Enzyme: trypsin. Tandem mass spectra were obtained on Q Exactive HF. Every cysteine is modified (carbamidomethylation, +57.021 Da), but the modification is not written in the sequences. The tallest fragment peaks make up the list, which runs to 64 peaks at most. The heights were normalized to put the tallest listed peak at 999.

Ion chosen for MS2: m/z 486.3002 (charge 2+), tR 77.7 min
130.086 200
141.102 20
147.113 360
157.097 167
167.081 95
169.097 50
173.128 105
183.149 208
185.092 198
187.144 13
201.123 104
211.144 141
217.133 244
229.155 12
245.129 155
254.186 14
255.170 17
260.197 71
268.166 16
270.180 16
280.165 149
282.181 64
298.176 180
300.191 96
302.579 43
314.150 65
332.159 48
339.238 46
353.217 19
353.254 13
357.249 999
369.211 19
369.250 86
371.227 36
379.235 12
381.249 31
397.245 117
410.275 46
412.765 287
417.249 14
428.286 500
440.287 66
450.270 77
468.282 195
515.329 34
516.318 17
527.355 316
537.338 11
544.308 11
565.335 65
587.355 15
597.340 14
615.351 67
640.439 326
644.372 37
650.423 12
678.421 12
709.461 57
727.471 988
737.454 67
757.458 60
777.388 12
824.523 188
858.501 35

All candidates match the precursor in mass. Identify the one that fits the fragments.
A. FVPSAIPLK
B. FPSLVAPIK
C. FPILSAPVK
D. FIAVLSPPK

B, FPSLVAPIK. Tally of matched b and y ions: 6 for A, 13 for B, 5 for C and 3 for D.

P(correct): 0.99
Annotated peaks: 130.086: y1-NH3, 141.102: internal AP-CO, 147.113: y1, 157.097: internal PS-CO, 167.081: internal PS-H2O, 169.097: internal AP, 173.128: internal SL-CO, 183.149: internal PI-CO, 185.092: internal PS, 201.123: internal SL, 211.144: internal PI, 217.133: a2, 245.129: b2, 260.197: y2, 268.166: internal VAP, 280.165: internal PSL-H2O, 282.181: internal API, 298.176: internal PSL, 300.191: internal SLV, 314.150: b3-H2O, 332.159: b3, 339.238: y3-H2O, 357.249: y3, 371.227: internal SLVA, 381.249: internal LVAP, 397.245: internal PSLV, 410.275: y4-H2O, 412.765: y8^2, 428.286: y4, 468.282: internal PSLVA, 516.318: a5, 527.355: y5, 544.308: b5, 565.335: internal PSLVAP, 587.355: a6, 597.340: b6-H2O, 615.351: b6, 640.439: y6, 709.461: y7-H2O, 727.471: y7, 824.523: y8